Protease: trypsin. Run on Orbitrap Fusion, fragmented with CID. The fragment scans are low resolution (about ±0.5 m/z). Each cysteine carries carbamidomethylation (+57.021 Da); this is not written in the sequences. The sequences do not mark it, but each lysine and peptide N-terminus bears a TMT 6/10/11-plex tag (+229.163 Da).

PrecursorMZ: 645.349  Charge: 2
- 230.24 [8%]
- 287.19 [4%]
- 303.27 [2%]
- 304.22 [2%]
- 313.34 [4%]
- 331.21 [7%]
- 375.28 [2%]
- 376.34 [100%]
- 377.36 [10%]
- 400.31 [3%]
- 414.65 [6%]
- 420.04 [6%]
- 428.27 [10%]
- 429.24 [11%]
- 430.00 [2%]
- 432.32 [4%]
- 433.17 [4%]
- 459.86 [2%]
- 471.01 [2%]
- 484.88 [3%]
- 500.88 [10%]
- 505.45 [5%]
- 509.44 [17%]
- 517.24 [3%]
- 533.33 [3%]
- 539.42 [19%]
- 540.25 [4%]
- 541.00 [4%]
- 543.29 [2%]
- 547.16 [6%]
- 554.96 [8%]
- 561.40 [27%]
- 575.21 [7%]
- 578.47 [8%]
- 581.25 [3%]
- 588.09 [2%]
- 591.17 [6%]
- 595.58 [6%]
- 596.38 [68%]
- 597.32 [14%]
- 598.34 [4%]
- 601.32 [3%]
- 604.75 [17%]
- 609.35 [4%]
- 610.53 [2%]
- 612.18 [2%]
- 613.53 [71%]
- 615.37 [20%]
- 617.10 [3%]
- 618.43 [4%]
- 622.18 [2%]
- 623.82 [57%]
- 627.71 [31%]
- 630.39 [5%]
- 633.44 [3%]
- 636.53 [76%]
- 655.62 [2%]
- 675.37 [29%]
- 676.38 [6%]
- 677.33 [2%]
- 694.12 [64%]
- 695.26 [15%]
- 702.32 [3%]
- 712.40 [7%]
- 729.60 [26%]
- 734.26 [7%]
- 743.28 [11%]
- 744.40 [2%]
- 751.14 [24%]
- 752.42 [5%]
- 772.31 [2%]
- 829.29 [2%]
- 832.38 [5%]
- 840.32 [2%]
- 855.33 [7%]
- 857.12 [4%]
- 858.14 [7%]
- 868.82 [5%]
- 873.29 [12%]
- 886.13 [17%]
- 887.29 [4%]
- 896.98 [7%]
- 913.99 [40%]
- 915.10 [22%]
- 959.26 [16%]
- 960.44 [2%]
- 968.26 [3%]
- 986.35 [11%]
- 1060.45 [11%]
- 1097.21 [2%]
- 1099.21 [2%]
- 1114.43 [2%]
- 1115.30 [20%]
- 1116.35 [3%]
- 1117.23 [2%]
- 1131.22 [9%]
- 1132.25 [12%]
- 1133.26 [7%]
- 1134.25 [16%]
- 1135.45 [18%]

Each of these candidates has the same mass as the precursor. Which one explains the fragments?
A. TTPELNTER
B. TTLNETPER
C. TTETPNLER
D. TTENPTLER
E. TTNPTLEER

D = TTENPTLER.

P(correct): 99%
Peaks accounted for: 304.22 -> y2, 615.37 -> y5, 729.60 -> y6, 959.26 -> y8, 331.21 -> b1, 432.32 -> b2, 561.40 -> b3, 675.37 -> b4, 772.31 -> b5, 873.29 -> b6, 986.35 -> b7, 287.19 -> y2-NH3, 400.31 -> y3-NH3, 712.40 -> y6-NH3, 840.32 -> y7-H2O, 543.29 -> b3-H2O, 303.27 -> a1, 533.33 -> a3, 636.53 -> prec-H2O(2+), 676.38 -> b4 iso1, 960.44 -> y8 iso1